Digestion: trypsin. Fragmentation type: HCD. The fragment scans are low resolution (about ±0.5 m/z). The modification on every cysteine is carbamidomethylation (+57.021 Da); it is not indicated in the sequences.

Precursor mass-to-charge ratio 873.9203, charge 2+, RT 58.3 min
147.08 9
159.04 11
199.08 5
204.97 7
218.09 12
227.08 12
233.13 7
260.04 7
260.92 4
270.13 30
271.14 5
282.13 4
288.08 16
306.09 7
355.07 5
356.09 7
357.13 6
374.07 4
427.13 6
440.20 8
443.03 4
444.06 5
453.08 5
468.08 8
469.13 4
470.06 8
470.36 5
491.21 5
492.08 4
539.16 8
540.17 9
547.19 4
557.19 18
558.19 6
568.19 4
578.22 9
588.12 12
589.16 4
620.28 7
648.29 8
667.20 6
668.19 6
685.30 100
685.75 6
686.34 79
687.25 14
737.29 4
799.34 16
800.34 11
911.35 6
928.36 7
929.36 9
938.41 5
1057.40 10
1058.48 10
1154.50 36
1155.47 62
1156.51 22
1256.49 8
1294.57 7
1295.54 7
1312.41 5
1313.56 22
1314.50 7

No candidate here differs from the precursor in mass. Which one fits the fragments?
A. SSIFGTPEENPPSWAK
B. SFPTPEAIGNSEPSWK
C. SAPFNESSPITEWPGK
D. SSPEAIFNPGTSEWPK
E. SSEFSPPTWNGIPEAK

Answer: A, SSIFGTPEENPPSWAK.

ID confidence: 0.99
Peak identities: 147.08 -> y1, 218.09 -> y2, 491.21 -> y4, 588.12 -> y5, 685.30 -> y6, 799.34 -> y7, 928.36 -> y8, 1057.40 -> y9, 1154.50 -> y10, 578.22 -> y10²⁺, 288.08 -> b3, 1256.49 -> b12, 667.20 -> y6-H2O, 668.19 -> y6-NH3, 911.35 -> y8-NH3, 1294.57 -> y12-H2O, 1295.54 -> y12-NH3, 270.13 -> b3-H2O, 260.04 -> a3, 159.04 -> W immonium, 589.16 -> y5 M+1